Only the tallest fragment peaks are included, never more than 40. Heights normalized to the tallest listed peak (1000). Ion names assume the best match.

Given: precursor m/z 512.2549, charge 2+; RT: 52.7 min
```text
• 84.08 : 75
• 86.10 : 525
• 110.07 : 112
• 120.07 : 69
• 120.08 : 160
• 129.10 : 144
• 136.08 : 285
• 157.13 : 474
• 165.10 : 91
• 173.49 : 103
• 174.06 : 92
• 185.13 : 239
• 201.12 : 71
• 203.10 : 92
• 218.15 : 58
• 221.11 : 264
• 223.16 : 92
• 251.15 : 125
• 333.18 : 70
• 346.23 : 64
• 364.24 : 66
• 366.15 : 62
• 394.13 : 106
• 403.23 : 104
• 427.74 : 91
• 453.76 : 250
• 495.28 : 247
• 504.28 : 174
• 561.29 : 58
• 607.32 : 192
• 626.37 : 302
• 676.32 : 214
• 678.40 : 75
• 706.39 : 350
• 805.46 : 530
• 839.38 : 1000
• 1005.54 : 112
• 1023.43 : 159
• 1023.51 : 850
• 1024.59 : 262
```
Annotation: y_2 = 218.15 | y_3 = 333.18 | y_5 = 561.29 | y_6 = 676.32 | y_7 = 839.38 | b_2 = 185.13 | y_2-NH3 = 201.12 | a_2 = 157.13 | precursor = 1023.51 | int YDD = 394.13 | immonium K-NH3 = 84.08 | immonium L/I = 86.10 | immonium Y = 136.08
Shortlist:
1. ALYDDIDKA (confidence 0.99)
Elemental formula: C45H70N10O17; Theoretical neutral mass: 1022.4920 Da; Precursor mass error: +3.1 ppm; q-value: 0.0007; From protein: Tigger transposable element-derived protein 6 (TIGD6, Q17RP2); Residues whose order the peaks leave open: A1-L2, D5-I6, K8-A9

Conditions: Sample organism: Homo sapiens. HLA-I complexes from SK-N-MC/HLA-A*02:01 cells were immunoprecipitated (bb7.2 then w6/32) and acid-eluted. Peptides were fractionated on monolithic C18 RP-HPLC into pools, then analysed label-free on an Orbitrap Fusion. Recorded for this sample: run type: fraction series; strain: SK-N-MC expressing HLA-A*02:01; material: cells; health: Ewing sarcoma; treatment: untreated; extract: HLA class I peptides (bb7.2 immunoprecipitation); fraction: 6. These are peptides measured without any protease digest. Instrument for these spectra: Orbitrap Fusion.